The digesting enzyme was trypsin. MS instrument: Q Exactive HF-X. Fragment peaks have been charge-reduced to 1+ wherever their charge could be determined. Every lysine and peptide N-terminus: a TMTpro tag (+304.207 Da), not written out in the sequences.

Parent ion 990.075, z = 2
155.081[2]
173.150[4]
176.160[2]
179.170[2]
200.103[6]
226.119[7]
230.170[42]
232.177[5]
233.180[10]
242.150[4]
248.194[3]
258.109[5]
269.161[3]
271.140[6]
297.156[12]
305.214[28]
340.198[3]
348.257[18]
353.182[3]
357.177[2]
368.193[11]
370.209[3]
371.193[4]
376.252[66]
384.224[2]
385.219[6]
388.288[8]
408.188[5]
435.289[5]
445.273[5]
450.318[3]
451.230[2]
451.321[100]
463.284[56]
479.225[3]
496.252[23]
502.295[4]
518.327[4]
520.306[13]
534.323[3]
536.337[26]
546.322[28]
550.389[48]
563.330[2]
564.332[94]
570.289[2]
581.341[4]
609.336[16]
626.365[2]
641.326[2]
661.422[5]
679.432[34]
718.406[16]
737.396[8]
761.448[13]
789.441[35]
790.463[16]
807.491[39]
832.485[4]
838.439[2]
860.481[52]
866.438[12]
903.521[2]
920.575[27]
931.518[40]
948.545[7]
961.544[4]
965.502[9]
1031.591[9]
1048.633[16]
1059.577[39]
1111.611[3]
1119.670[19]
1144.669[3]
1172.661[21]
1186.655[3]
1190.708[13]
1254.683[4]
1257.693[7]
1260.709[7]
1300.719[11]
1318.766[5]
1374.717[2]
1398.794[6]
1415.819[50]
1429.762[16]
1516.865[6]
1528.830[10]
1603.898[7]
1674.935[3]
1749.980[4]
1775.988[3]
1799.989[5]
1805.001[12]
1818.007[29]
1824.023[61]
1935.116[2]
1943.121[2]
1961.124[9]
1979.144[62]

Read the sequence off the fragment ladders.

From precursor m/z 990.075 and charge 2+, the neutral mass comes to 1978.135 Da.

From a start of water plus a proton (19.018), the y ions read from the C-terminal end:
y1 451.321: +432.303 = K(+304.21)
y2 550.389: +99.068 = V
y3 679.432: +129.043 = E
y4 807.491: +128.059 = Q
y5 920.575: +113.084 = L/I
y6 1048.633: +128.058 = Q
y7 1119.670: +71.037 = A
y8 1190.708: +71.038 = A
y 1318.766: +128.058 = tentatively Q, or A + G, order unknown
y 1415.819: +97.053 = P
y 1516.865: +101.046 = T
y 1603.898: +87.033 = S
From the end of the y ladder to the whole peptide (MH+): 375.24 = A with the terminal +304.21

b ions read from the N-terminal end; the starting point is a proton (1.007):
b1 376.252: +375.245 = A with the terminal +304.21
b2 463.284: +87.032 = S
b3 564.332: +101.048 = T
b5 718.406: +154.074 = tentatively G + P, order unknown
b6 789.441: +71.035 = A
b7 860.481: +71.040 = A
b8 931.518: +71.037 = A
b9 1059.577: +128.059 = Q
b10 1172.661: +113.084 = L/I
b11 1300.719: +128.058 = Q
b12 1429.762: +129.043 = E
b13 1528.830: +99.068 = V
What remains between the final b ion and the whole peptide (MH+, less water)? 432.30 = K(+304.21)

b 718.406 plus y 1318.766 differs from the neutral mass plus two protons by 57.02 = G

ASTPGAAAQIQEVK, calculated mass 1978.134 Da, is the peptide that was matched. The mass differences alone cannot distinguish L from I.

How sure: 99%
Annotated peaks: y1 = 451.321; y2 = 550.389; y3 = 679.432; y4 = 807.491; y5 = 920.575; y6 = 1048.633; y7 = 1119.670; y8 = 1190.708; y10 = 1318.766; y11 = 1415.819; y12 = 1516.865; y13 = 1603.898; b1 = 376.252; b2 = 463.284; b3 = 564.332; b5 = 718.406; b6 = 789.441; b7 = 860.481; b8 = 931.518; b9 = 1059.577; b10 = 1172.661; b11 = 1300.719; b12 = 1429.762; b13 = 1528.830; y3-18 = 661.422; y4-17 = 790.463; y11-17 = 1398.794; b2-18 = 445.273; b3-18 = 546.322; a1 = 348.257; a2 = 435.289; a3 = 536.337; a6 = 761.448; a7 = 832.485; a8 = 903.521; a10 = 1144.669; precursor = 1979.144; internal PG = 155.081; internal AQ = 200.103; internal PGA = 226.119; internal QI = 242.150; internal QE = 258.109; internal AAQ = 271.140; internal PGAA = 297.156; internal IQE-18 = 353.182; internal QEV = 357.177; internal PGAAA = 368.193; internal QIQ = 370.209; internal IQE = 371.193; internal AAQI = 384.224; internal PGAAAQ = 496.252; cleaved tag = 305.214